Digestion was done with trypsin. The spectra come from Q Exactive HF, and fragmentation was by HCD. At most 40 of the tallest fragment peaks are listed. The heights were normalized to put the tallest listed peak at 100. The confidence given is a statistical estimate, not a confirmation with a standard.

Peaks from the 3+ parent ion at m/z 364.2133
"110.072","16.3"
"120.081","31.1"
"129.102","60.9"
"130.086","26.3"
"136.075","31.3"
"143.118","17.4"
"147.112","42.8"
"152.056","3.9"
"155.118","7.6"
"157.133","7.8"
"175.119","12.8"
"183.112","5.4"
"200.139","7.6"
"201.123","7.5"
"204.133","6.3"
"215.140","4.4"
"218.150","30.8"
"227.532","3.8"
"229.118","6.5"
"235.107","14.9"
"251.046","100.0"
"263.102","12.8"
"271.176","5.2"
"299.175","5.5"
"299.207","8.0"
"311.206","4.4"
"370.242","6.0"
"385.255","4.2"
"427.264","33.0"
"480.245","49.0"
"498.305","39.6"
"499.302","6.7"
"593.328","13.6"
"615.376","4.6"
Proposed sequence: KAVAGALDFAK (secure, 99%)
Elemental formula: C50H83N13O14 | Precursor error: -0.2 ppm | Share of listed intensity explained: 62% | Bond coverage: 9 of 10 | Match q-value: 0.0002 | Precursor neutral mass: 1089.618 Da | Order not fixed by the main ion series: K1-A2
What each peak is:
"110.072","16.3" ?
"120.081","31.1" F immonium
"129.102","60.9" y1-H2O
"130.086","26.3" y1-NH3
"136.075","31.3" ?
"143.118","17.4" ?
"147.112","42.8" y1
"152.056","3.9" ?
"155.118","7.6" ?
"157.133","7.8" ?
"175.119","12.8" ?
"183.112","5.4" y3^2+
"200.139","7.6" b2
"201.123","7.5" y2-NH3
"204.133","6.3" ?
"215.140","4.4" ?
"218.150","30.8" y2
"227.532","3.8" ?
"229.118","6.5" LD internal
"235.107","14.9" DF-CO internal
"251.046","100.0" ?
"263.102","12.8" DF internal
"271.176","5.2" ?
"299.175","5.5" ?
"299.207","8.0" b3
"311.206","4.4" ?
"370.242","6.0" b4
"385.255","4.2" ?
"427.264","33.0" b5
"480.245","49.0" y4
"498.305","39.6" b6
"499.302","6.7" ?
"593.328","13.6" y5
"615.376","4.6" ?